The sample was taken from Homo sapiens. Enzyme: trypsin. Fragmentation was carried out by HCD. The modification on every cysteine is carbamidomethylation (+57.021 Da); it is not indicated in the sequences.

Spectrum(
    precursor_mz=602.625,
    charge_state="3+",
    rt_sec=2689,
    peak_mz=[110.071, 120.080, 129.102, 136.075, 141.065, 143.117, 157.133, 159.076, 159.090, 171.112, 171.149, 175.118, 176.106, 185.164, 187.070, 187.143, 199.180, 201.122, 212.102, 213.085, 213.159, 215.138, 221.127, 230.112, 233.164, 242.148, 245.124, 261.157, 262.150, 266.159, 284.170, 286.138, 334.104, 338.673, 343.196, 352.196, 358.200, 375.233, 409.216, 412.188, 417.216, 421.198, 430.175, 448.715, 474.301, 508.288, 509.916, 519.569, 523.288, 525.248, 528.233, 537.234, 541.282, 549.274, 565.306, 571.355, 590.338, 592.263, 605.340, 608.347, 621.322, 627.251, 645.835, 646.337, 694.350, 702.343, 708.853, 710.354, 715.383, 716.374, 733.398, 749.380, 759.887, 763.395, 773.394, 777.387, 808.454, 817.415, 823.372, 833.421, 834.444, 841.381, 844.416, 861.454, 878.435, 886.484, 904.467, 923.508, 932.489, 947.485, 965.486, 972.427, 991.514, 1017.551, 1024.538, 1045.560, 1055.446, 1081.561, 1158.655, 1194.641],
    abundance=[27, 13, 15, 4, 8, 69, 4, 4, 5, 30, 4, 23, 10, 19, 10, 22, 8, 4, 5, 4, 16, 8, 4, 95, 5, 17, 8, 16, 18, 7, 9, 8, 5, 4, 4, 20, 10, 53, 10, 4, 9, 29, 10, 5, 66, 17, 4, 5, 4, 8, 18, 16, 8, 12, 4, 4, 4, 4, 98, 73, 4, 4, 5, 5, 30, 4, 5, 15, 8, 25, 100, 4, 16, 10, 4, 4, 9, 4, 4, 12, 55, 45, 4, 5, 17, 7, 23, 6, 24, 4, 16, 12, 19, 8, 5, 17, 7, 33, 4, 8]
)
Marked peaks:
| m/z | ion |
|---|---|
| 175.118 | y1 |
| 262.150 | y2 |
| 375.233 | y3 |
| 474.301 | y4 |
| 605.340 | y5 |
| 733.398 | y6 |
| 834.444 | y7 |
| 965.486 | y8 |
| 215.138 | b2 |
| 352.196 | b3 |
| 409.216 | b4 |
| 508.288 | b5 |
| 565.306 | b6 |
| 694.350 | b7 |
| 841.381 | b8 |
| 421.198 | b8 2+ |
| 972.427 | b9 |
| 537.234 | b10 2+ |
| 245.124 | y2-NH3 |
| 715.383 | y6-H2O |
| 716.374 | y6-NH3 |
| 358.200 | y6-H2O 2+ |
| 817.415 | y7-NH3 |
| 947.485 | y8-H2O |
| 338.673 | b7-H2O 2+ |
| 777.387 | b8-CH4SO |
| 823.372 | b8-H2O |
| 412.188 | b8-H2O 2+ |
| 528.233 | b10-H2O 2+ |
| 592.263 | b11-H2O 2+ |
| 187.143 | a2 |
| 159.076 | int GE-CO |
| 185.164 | int VL-CO |
| 187.070 | int GE |
| 201.122 | int LS |
| 212.102 | int TQ-H2O |
| 213.159 | int VL |
| 230.112 | int TQ |
| 286.138 | int VGE |
| 334.104 | int GEM(ox) |
| 110.071 | immonium H |
Proposed sequence: TIHGVGEM(ox)MTQMVLSR
Chance of being right: 0.99
Other contenders: nothing close
Elemental formula: C74H128N22O24S3; Taxon: Homo sapiens; Measured neutral mass: 1804.853 Da; Order not shown by the fragments: T1-I2